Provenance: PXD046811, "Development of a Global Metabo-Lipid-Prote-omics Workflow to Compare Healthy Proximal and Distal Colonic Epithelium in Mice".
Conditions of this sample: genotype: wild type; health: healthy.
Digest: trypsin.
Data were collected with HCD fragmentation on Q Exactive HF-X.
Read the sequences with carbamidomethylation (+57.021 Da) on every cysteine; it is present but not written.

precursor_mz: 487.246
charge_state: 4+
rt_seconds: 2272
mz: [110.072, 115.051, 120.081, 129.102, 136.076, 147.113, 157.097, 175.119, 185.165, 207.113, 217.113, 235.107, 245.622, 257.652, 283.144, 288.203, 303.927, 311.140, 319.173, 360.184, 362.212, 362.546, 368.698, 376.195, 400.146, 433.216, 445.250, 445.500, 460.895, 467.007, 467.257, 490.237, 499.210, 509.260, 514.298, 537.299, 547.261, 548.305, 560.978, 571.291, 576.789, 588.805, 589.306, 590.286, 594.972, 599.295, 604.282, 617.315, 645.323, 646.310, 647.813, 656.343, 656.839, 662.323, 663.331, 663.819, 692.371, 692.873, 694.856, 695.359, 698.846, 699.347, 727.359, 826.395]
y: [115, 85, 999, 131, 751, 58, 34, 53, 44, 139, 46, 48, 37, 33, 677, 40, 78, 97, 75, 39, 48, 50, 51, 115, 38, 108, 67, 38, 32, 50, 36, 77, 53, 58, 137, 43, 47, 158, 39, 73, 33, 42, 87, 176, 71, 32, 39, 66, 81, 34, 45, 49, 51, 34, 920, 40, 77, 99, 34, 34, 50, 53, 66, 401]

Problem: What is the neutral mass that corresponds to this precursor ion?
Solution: It is 1944.955 Da, since (m/z − 1.00728) × 4 gives that value.

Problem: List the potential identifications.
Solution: YASVHVHTNASHQPELR
Estimated confidence: 0.99
Close rivals: n/a

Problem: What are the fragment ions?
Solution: y1+ at 175.119 | y2+ at 288.203 | y4+ at 514.298 | y4++ at 257.652 | y10++ at 576.789 | y11++ at 645.323 | y12++ at 694.856 | y13+++ at 509.260 | y15+++ at 571.291 | y16+++ at 594.972 | b2+ at 235.107 | a2+ at 207.113 | H immonium at 110.072 | Y immonium at 136.076 | y12++ iso1 at 695.359

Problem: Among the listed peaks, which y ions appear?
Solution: y1, y2, y4, y10, y11, y12, y13, y15 and y16.

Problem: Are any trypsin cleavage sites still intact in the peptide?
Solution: Missed cleavages: none.